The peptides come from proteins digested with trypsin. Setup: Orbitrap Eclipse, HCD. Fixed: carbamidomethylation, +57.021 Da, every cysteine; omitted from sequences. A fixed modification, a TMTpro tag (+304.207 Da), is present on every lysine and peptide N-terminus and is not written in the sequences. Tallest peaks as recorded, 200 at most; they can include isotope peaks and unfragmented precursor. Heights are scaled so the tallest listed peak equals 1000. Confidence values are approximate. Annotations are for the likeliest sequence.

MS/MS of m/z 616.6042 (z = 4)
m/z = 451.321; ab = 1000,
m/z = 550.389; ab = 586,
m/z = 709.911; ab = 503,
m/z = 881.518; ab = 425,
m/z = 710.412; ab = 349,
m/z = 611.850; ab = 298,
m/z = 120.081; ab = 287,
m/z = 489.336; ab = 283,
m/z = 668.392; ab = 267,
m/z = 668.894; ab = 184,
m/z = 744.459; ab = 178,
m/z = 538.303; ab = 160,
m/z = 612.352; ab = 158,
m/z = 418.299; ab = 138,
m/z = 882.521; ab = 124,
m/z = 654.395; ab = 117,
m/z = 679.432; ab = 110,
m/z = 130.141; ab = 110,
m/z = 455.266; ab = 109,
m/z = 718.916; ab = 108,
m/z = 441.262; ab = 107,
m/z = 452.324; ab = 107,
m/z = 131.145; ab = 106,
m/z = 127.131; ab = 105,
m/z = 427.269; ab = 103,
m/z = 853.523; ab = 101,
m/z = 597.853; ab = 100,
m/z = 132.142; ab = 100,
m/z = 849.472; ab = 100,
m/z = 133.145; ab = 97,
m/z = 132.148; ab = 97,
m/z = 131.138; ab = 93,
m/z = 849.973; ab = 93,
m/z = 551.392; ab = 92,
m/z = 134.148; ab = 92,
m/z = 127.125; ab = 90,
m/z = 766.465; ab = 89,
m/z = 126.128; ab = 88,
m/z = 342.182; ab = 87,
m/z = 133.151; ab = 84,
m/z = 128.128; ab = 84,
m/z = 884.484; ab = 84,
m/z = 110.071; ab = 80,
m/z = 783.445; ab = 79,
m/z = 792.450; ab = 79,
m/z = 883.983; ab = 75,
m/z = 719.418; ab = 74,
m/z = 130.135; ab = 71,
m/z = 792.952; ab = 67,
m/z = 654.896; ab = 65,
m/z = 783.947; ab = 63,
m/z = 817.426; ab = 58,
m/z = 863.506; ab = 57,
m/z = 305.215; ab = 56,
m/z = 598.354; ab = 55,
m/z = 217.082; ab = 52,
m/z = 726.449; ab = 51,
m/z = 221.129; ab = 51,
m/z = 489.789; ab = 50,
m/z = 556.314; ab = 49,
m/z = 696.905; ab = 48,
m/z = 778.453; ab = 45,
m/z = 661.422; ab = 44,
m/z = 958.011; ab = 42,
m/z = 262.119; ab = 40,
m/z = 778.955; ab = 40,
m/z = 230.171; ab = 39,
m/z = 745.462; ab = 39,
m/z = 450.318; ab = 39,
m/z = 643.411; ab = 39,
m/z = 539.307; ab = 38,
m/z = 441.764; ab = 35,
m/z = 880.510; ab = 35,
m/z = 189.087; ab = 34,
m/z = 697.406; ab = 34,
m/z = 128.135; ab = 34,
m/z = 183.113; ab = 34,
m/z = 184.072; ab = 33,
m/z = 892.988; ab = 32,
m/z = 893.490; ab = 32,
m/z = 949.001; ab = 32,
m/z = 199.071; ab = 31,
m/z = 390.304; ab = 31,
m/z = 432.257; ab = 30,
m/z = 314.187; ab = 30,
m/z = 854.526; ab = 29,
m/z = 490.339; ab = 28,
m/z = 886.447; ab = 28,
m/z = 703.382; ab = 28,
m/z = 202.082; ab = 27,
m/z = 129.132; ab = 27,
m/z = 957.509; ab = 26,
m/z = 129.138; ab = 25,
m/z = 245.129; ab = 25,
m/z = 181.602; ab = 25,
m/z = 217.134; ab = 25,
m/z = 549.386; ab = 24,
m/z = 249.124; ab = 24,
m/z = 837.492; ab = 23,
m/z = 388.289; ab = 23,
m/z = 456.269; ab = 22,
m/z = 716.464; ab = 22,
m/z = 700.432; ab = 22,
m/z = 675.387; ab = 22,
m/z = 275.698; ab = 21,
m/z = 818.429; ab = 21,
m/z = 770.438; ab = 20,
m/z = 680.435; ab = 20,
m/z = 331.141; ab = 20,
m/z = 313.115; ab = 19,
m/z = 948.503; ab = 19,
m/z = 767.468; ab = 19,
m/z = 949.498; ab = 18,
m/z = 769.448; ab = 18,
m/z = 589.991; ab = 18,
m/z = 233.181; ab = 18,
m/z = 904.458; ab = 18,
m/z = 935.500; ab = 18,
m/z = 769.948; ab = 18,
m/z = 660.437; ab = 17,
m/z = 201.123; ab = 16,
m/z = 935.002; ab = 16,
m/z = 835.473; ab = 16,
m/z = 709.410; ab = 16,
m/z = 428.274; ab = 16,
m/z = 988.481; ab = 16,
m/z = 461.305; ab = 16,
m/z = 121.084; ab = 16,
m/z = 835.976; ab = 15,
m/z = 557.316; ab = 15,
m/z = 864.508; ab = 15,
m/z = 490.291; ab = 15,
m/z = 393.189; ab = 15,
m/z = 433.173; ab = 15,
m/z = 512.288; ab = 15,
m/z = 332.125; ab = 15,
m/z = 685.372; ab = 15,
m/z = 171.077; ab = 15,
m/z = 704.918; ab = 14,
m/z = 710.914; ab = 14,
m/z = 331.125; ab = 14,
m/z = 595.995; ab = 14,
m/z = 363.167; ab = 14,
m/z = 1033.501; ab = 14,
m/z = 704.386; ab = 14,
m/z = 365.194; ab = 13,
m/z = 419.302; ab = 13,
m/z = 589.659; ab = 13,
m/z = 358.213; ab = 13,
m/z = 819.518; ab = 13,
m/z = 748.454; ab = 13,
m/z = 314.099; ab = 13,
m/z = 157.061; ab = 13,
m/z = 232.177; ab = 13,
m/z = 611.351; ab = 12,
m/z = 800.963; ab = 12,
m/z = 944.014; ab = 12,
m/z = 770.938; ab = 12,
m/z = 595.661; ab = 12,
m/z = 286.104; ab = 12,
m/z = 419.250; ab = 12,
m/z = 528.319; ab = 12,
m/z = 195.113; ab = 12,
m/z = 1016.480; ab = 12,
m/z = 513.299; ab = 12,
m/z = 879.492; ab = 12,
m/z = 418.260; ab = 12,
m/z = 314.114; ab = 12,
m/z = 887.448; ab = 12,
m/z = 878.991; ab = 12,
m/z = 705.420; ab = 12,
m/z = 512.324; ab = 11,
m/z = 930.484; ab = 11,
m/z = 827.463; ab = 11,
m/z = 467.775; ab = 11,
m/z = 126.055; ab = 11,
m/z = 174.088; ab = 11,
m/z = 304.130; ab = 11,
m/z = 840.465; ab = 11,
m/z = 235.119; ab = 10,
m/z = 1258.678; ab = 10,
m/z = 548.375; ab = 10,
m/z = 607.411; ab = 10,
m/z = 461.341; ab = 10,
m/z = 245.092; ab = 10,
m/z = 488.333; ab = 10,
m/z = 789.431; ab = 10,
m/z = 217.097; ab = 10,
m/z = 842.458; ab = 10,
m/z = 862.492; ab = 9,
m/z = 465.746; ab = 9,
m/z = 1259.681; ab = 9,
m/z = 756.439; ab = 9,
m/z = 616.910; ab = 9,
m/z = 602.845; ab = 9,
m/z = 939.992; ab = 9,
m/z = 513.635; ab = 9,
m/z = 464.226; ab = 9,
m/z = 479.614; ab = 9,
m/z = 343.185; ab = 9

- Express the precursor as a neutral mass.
  Neutral mass: 2462.388 Da; formula: (m/z − 1.00728) × 4.

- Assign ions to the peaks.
  451.321 = y(1), 550.389 = y(2), 709.911 = b(11)-H2O^2+, 881.518 = b(6), 710.412 = b(11)-H2O^2+ isotope, 611.850 = b(9)^2+, 120.081 = imm. F, 489.336 = b(2), 668.392 = b(10)^2+, 668.894 = b(10)^2+ isotope, 744.459 = b(5), 612.352 = b(9)^2+ isotope, 418.299 = b(1), 882.521 = b(6) isotope, 679.432 = y(3), 130.141 = reporter ion, 455.266 = int PPFI, 718.916 = b(11)^2+, 441.262 = b(6)^2+, 452.324 = y(1) isotope, 131.145 = reporter ion, 127.131 = reporter ion, 853.523 = a(6), 132.142 = reporter ion, 849.472 = b(13)^2+, 133.145 = reporter ion, 132.148 = reporter ion, 131.138 = reporter ion, 849.973 = b(13)^2+ isotope, 551.392 = y(2) isotope, 134.148 = reporter ion, 127.125 = reporter ion, 766.465 = y(4), 126.128 = reporter ion, 342.182 = int PPF, 133.151 = reporter ion, 128.128 = reporter ion, 884.484 = b(14)-H2O^2+ isotope, 110.071 = imm. H, 783.445 = b(12)-H2O^2+, 792.450 = b(12)^2+, 883.983 = b(14)-H2O^2+, 719.418 = b(11)^2+ isotope, 130.135 = reporter ion, 792.952 = b(12)^2+ isotope, 783.947 = b(12)-H2O^2+ isotope, 863.506 = b(6)-H2O, 305.215 = intact tag, 217.082 = int SE, 726.449 = b(5)-H2O, 221.129 = int TF-CO, 489.789 = b(7)^2+, 556.314 = int PPFIT, 661.422 = y(3)-H2O, 958.011 = b(15)^2+ isotope, 262.119 = int FN, 745.462 = b(5) isotope, 643.411 = b(4), 441.764 = b(6)^2+ isotope, 880.510 = y(5), 189.087 = int SE-CO, 128.135 = reporter ion, 184.072 = int NS-H2O, 892.988 = b(14)^2+, 893.490 = b(14)^2+ isotope, 949.001 = b(15)-NH3^2+, 199.071 = int SE-H2O, 390.304 = a(1), 432.257 = b(6)-H2O^2+, 854.526 = a(6) isotope, 490.339 = b(2) isotope, 703.382 = int PPFITF, 202.082 = int NS, 129.132 = reporter ion, 957.509 = b(15)^2+, 129.138 = reporter ion, 245.129 = int PF, 217.134 = int PF-CO, 249.124 = int TF, 456.269 = int PPFI isotope, 716.464 = a(5), 275.698 = y(2)^2+, 680.435 = y(3) isotope, 313.115 = int NSE-H2O, 948.503 = b(15)-H2O^2+, 767.468 = y(4) isotope, 949.498 = b(15)-NH3^2+ isotope, 121.084 = imm. F isotope, 557.316 = int PPFIT isotope, 864.508 = b(6)-H2O isotope, 490.291 = b(7)^2+ isotope, 393.189 = int PGTH, 710.914 = b(11)-H2O^2+ 2nd isotope, 331.125 = int NSE, 363.167 = int TFN, 704.386 = int PPFITF isotope, 419.302 = b(1) isotope, 358.213 = int PFI, 748.454 = y(4)-H2O, 195.113 = int PP, 174.088 = int NS-CO, 840.465 = b(13)-H2O^2+, 235.119 = int HP, 461.341 = a(2), 862.492 = y(5)-H2O, 602.845 = b(9)-H2O^2+, 343.185 = int PPF isotope

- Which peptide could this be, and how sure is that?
    LAPGTHPPFITFNSEVK (confident)

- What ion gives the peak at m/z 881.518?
  m/z 881.518 is due to b(6), that is, the first 6 residues (LAPGTH), charge 1+.

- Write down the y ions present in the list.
  y1, y2, y3, y4 and y5.